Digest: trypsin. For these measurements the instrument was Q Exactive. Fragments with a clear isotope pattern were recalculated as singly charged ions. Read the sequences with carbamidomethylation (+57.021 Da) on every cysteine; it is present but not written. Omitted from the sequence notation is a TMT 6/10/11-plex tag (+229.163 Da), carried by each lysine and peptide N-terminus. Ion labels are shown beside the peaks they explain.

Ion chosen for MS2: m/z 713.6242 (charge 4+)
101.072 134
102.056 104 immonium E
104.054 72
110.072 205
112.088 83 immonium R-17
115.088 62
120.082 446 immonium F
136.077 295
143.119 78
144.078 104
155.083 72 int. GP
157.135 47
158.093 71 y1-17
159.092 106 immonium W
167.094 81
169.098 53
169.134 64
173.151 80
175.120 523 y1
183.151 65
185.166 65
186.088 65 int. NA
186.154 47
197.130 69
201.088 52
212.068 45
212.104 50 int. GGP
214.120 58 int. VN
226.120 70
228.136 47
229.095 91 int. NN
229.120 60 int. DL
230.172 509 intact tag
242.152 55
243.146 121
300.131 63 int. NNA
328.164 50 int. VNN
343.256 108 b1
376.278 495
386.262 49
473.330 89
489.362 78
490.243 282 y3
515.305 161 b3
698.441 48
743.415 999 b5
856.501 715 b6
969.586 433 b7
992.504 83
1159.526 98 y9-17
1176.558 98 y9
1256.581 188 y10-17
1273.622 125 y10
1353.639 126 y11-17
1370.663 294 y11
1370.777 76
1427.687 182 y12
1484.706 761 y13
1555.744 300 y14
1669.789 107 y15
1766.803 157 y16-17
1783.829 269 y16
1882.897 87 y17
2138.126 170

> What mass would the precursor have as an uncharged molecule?
Evaluating 4 × (m/z − 1.00728) gives 2850.468 Da.

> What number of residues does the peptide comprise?
It contains 24 residues.

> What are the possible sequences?
LGDLDILVNNAGGPPPGNFRDWER
P(correct): 99%
Other candidates: -

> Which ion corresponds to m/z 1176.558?
m/z 1176.558 = y9; the last 9 residues (PGNFRDWER), charge 1+.